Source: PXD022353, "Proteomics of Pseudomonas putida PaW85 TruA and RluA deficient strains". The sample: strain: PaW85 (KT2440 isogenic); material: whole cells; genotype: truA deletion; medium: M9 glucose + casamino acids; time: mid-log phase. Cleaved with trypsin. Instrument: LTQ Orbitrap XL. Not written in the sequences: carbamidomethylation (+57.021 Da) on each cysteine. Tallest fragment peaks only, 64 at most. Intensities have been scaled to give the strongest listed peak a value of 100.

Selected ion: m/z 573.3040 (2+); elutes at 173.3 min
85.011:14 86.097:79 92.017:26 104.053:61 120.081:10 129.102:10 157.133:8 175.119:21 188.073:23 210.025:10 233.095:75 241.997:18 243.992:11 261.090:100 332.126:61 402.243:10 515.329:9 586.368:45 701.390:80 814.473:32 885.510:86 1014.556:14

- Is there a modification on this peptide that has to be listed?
  No, there is none to report.

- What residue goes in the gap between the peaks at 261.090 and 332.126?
  The peaks are 71.036 apart, matching alanine (A) with residue mass 71.037.

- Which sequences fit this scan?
  1. MEALDALLNR	confident

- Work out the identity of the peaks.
  - 175.119: y(1) +R
- 402.243: y(3) +LN
- 515.329: y(4) +L
- 586.368: y(5) +A
- 701.390: y(6) +D
- 814.473: y(7) +L
- 885.510: y(8) +A
- 1014.556: y(9) +E
- 261.090: b(2) +ME
- 332.126: b(3) +A
- 233.095: a(2)
- 86.097: imm(L/I)
- 104.053: imm(M)

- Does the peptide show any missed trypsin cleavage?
  No missed cleavages.

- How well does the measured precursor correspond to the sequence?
  From the calculated m/z, 573.3028, an error of +2.1 ppm follows.